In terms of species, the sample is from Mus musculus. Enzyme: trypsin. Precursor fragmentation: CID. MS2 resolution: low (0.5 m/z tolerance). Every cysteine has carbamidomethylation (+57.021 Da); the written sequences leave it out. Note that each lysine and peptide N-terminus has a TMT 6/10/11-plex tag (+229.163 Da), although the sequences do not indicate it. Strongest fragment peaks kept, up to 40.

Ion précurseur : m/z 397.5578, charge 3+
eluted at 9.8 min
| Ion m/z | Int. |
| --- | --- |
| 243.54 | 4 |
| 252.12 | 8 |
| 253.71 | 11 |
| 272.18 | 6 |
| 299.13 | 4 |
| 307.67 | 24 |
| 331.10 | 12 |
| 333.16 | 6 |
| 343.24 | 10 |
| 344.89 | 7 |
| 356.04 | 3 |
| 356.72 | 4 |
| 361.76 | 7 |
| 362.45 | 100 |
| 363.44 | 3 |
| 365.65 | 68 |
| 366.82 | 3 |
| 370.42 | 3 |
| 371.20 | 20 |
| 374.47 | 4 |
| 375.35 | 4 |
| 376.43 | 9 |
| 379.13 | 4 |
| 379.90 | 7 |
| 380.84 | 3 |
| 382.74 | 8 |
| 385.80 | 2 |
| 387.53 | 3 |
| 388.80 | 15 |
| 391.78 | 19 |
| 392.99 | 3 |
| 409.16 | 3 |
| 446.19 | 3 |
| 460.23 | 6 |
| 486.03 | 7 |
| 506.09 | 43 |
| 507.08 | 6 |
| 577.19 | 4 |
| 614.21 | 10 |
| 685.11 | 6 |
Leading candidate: AGQQAPHPR [0.99]
Mods: only the fixed ones
Precursor mass error: -0.3 ppm
Cleavages seen: 5 of 8
Protein: Drebrin-like protein (Dbnl, Q62418)
Organism: Mus musculus
Termini: one end was not made by the enzyme
Fragment ions: 506.09 -> y4 | 307.67 -> b4(2+) | 253.71 -> y4(2+) | 614.21 -> b4 | 343.24 -> b5(2+) | 382.74 -> b6-18(2+) | 486.03 -> b3 | 507.08 -> y4 iso1 | 685.11 -> b5 | 460.23 -> b7(2+) | 577.19 -> y5 | 409.16 -> y3